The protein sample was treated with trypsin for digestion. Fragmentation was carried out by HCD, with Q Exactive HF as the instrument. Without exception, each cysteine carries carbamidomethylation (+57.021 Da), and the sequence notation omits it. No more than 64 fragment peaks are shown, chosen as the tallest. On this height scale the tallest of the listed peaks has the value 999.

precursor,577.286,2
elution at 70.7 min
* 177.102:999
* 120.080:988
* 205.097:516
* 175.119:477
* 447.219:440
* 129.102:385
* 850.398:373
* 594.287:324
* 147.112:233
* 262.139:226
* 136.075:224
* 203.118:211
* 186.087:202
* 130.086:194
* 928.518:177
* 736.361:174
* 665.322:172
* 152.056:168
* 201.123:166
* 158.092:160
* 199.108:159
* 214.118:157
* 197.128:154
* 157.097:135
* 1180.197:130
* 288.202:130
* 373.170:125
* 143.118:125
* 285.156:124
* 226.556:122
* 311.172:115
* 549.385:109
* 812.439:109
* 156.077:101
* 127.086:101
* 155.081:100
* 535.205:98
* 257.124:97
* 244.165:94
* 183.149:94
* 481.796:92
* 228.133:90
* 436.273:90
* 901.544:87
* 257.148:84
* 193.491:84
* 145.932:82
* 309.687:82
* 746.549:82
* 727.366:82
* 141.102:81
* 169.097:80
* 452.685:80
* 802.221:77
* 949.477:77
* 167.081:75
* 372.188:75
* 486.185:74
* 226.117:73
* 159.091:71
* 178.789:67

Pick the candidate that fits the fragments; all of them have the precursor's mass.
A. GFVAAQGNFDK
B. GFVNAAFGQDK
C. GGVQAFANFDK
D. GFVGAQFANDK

Which one? B, GFVNAAFGQDK. Matched b and y ions: 5 for A, 9 for B, 4 for C and 7 for D.

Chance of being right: 99%
Fragment matches: 120.080 (immonium F), 129.102 (y1-H2O), 130.086 (y1-NH3), 147.112 (y1), 158.092 (internal-NA-CO), 177.102 (a2), 186.087 (internal-NA), 205.097 (b2), 214.118 (internal-VN), 257.124 (internal-NAA), 262.139 (y2), 285.156 (internal-VNA), 372.188 (y3-H2O), 373.170 (y3-NH3), 447.219 (y4), 594.287 (y5), 665.322 (y6), 736.361 (y7), 850.398 (y8), 949.477 (y9)